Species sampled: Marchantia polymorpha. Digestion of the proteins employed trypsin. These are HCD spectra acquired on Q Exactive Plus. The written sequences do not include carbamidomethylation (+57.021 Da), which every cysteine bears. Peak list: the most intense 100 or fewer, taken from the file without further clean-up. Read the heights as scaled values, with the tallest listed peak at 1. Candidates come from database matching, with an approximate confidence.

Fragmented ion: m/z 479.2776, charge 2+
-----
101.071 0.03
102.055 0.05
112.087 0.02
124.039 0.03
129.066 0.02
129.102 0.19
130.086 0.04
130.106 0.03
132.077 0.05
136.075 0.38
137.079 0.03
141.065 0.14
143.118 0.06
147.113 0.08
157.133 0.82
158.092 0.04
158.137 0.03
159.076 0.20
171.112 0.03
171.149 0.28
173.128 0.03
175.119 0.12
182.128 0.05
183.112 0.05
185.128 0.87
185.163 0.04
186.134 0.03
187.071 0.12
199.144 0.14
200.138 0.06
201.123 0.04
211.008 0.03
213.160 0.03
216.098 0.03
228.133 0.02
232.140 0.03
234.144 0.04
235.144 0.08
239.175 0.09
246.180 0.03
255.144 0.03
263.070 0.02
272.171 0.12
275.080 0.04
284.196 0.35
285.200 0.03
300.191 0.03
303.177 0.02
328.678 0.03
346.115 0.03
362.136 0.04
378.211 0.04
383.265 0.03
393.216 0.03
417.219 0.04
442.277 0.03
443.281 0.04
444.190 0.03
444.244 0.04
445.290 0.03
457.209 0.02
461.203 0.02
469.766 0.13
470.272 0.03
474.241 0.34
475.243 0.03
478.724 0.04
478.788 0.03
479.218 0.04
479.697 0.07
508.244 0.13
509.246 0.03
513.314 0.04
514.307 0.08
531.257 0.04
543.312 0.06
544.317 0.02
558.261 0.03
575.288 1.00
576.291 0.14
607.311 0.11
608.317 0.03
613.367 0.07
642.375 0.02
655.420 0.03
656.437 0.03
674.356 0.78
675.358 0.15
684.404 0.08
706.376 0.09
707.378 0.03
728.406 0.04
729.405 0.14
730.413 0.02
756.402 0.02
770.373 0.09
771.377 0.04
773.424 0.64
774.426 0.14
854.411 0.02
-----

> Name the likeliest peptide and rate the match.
{"AIVVTGNAGR": 0.99}

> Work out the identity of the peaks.
101.071: int(AG-CO) | 112.087: immonium R-NH3 | 129.066: int(AG) | 141.065: int(TG-H2O) | 157.133: a2 | 158.092: y1-NH3 | 158.137: a2 isotope | 159.076: int(TG) | 171.149: int(VV-CO) | 173.128: int(VT-CO) | 175.119: y1 | 183.112: int(VT-H2O) | 185.128: b2 | 185.163: int(IV-CO) | 186.134: b2 isotope | 199.144: int(VV) | 201.123: int(VT) | 213.160: int(IV) | 232.140: y2 | 284.196: b3 | 285.200: b3 isotope | 300.191: int(VVT) | 303.177: y3 | 328.678: y7-H2O 2+ | 378.211: y8-H2O 2+ | 383.265: b4 | 417.219: y4 | 474.241: y5 | 475.243: y5 isotope | 558.261: y6-NH3 | 575.288: y6 | 576.291: y6 isotope | 674.356: y7 | 675.358: y7 isotope | 756.402: y8-NH3 | 773.424: y8 | 774.426: y8 isotope

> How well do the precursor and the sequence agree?
The deviation from the calculated m/z of 479.2774 is +0.3 ppm.

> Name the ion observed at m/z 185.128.
m/z 185.128 is identified as b2, representing the first 2 residues (AI), charge 1+.